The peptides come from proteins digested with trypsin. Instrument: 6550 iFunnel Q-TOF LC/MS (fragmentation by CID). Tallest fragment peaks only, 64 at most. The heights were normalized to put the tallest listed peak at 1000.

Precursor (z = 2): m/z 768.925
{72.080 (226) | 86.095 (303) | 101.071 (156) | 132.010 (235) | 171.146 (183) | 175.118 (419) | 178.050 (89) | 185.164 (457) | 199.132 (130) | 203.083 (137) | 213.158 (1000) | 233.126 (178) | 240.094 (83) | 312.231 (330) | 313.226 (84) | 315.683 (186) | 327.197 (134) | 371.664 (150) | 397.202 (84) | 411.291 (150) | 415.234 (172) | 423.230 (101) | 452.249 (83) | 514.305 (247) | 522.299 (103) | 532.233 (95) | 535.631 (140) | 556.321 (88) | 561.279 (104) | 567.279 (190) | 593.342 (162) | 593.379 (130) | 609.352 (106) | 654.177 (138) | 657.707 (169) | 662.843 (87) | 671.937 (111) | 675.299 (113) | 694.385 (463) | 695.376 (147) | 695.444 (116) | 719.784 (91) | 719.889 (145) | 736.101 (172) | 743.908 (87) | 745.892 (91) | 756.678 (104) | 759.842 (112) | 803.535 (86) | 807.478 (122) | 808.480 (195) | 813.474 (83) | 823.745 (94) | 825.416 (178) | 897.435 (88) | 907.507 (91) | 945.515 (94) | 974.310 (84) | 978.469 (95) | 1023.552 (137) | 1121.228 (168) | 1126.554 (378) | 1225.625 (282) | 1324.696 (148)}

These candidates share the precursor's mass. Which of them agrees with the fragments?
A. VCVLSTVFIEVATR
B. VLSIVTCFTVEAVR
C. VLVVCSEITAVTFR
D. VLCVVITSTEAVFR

VLVVCSEITAVTFR, candidate C. b and y ions matched: 3 for A, 4 for B, 15 for C and 7 for D.

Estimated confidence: high, 99%
Matched peaks: 72.08 imm V, 86.10 imm L/I, 175.12 y1, 185.16 a2, 203.08 internal-VC, 213.16 b2, 312.23 b3, 411.29 b4, 415.23 internal-LVVC, 423.23 y3, 514.31 b5, 522.30 y4, 593.34 y5, 662.84 y12++, 694.39 y6, 807.48 y7, 1023.55 y9, 1126.55 y10, 1225.63 y11, 1324.70 y12